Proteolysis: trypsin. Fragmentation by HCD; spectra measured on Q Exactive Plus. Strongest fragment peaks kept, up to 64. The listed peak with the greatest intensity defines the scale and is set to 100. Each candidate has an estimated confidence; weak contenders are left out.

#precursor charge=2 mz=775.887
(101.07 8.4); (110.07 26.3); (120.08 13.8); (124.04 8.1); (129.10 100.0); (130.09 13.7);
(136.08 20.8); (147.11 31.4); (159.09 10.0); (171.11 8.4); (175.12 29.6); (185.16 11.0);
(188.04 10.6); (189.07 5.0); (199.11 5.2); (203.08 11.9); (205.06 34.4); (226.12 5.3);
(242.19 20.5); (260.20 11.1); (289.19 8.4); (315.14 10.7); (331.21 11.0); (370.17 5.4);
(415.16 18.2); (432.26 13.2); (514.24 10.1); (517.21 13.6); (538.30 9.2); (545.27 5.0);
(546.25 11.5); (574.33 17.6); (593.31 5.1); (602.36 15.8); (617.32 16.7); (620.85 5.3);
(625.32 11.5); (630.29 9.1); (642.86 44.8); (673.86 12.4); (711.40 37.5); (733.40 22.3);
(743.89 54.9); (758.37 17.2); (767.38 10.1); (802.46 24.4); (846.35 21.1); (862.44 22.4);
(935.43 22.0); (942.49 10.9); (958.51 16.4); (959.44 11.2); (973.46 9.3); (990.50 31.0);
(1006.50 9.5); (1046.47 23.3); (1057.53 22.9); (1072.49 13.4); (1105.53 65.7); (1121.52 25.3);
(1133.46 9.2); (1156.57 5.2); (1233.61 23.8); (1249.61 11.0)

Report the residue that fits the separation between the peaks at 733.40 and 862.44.
Observed 129.04, residue mass 129.04, matched to glutamate (E).

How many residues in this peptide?
Residue count: 14.

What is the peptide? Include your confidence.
{"GM(+15.99)IKDQEMGLTGVR": "99%"}

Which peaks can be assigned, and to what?
m/z 101.07: Q immonium
m/z 175.12: y1
m/z 205.06: b2
m/z 331.21: y3
m/z 432.26: y4
m/z 602.36: y6
m/z 617.32: y11^2
m/z 630.29: b12-18^2
m/z 673.86: y12^2
m/z 733.40: y7
m/z 743.89: precursor-64^2
m/z 767.38: precursor-17^2
m/z 862.44: y8
m/z 990.50: y9
m/z 1105.53: y10
m/z 1156.57: b11-64
m/z 1233.61: y11

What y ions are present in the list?
y1, y3, y4, y6, y7, y8, y9, y10, y11 and y12.

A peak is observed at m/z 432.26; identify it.
The peak at m/z 432.26 is y4: the last 4 residues (TGVR), charge 1+.

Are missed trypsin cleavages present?
Yes, 1: after K4.